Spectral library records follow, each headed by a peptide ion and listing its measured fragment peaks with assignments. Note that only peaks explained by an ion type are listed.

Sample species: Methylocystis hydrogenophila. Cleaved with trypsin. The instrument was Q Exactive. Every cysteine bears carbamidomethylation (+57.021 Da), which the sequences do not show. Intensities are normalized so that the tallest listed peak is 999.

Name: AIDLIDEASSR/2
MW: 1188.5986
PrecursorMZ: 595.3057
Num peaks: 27
84.045 48 imm(E-H2O)
86.097 738 imm(L/I)
102.055 16 imm(E)
157.134 999 a2
159.077 15 internal AS
175.119 108 y1
185.129 377 b2
199.180 48 internal LI-CO
201.123 149 internal ID-CO
227.175 15 internal LI
229.118 187 internal ID
245.076 16 internal DE
262.150 43 y2
300.155 881 b3
342.203 74 internal IDL
349.183 74 y3
385.244 154 a4
413.240 221 b4
420.220 159 y4
457.227 16 internal DLID
531.249 14 y5-H2O
549.263 283 y5
664.289 841 y6
777.373 683 y7
890.457 277 y8
987.472 37 y9-H2O
1005.485 815 y9
Est. probability: 0.99

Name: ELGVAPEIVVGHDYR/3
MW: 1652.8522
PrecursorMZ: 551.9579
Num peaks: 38
129.102 639 internal GV-CO
136.076 91 imm(Y)
141.102 112 internal AP-CO
143.118 58 internal LG-CO
157.097 205 internal GV
169.097 107 internal AP
171.113 43 internal LG
175.119 128 y1
199.108 183 internal PE-CO
215.139 999 a2
225.123 335 b2-H2O
227.103 617 internal PE
228.133 75 internal GVA
243.134 173 b2
282.145 51 b3-H2O
298.140 258 internal APE
300.156 93 b3
338.182 858 y2
340.187 404 internal PEI
373.682 61 y6(2+)
381.213 257 b4-H2O
423.216 67 y7(2+)
439.256 211 internal PEIV
453.207 70 y3
479.760 149 y8(2+)
535.275 46 y9-H2O(2+)
538.323 53 internal PEIVV
544.281 82 y9(2+)
590.267 129 y4
592.807 859 y10(2+)
628.325 392 y11(2+)
647.290 713 y5
706.370 54 y13(2+)
746.358 780 y6
845.427 677 y7
958.511 350 y8
1087.555 205 y9
1184.607 231 y10
Est. probability: 0.99

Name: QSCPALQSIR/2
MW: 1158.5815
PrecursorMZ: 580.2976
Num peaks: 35
84.045 66 imm(Q-NH3)
86.097 95 imm(L/I)
101.071 80 a1
133.043 379 imm(C(cam))
141.102 65 internal PA-CO
158.092 16 y1-NH3
169.097 128 internal PA
173.128 18 internal SI-CO
175.119 129 y1
188.103 64 a2
198.087 151 b2-H2O
199.072 55 b2-NH3
201.124 18 internal SI
216.098 86 b2
282.181 47 internal PAL
288.203 22 y2
329.128 24 internal CPA
358.118 142 b3-H2O
359.101 80 b3-NH3
375.235 116 y3
376.129 76 b3
392.737 226 y7(2+)
410.240 21 internal PALQ
456.156 52 b4-NH3
463.747 38 y8-H2O(2+)
472.754 83 y8(2+)
503.294 183 y4
527.191 48 b5-NH3
571.293 606 precursor-H2O(2+)
616.378 177 y5
687.415 132 y6
767.448 33 y7-NH3
784.467 999 y7
944.497 214 y8
1031.530 74 y9
Est. probability: 0.99

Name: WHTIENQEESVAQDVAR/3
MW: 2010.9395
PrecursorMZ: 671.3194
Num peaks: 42
159.092 37 imm(W)
175.119 103 y1
241.082 86 internal EE-H2O
243.109 34 internal NQ
246.156 75 y2
258.109 40 internal QE
259.092 44 internal EE
315.129 36 internal AQD
324.146 184 b2
345.224 170 y3
382.672 46 b6-NH3(2+)
391.185 56 b6(2+)
425.193 88 b3
446.702 45 b7-NH3(2+)
455.215 72 b7(2+)
460.252 212 y4
511.222 51 b8-NH3(2+)
519.736 75 b8(2+)
520.269 51 b4-H2O
538.276 53 b4
571.285 56 y5-NH3
588.310 366 y5
618.769 41 b10-H2O(2+)
642.322 50 y6-NH3
649.312 45 b5-H2O
659.347 999 y6
667.320 177 b5
758.416 236 y7
781.362 117 b6
828.422 34 y8-NH3
845.447 479 y8
892.397 54 b7-NH3
909.420 183 b7
956.480 56 y9-H2O
974.490 293 y9
1021.440 39 b8-NH3
1038.463 88 b8
1085.521 32 y10-H2O
1103.534 103 y10
1167.499 41 b9
1236.532 126 b10-H2O
1254.540 66 b10
Est. probability: 0.98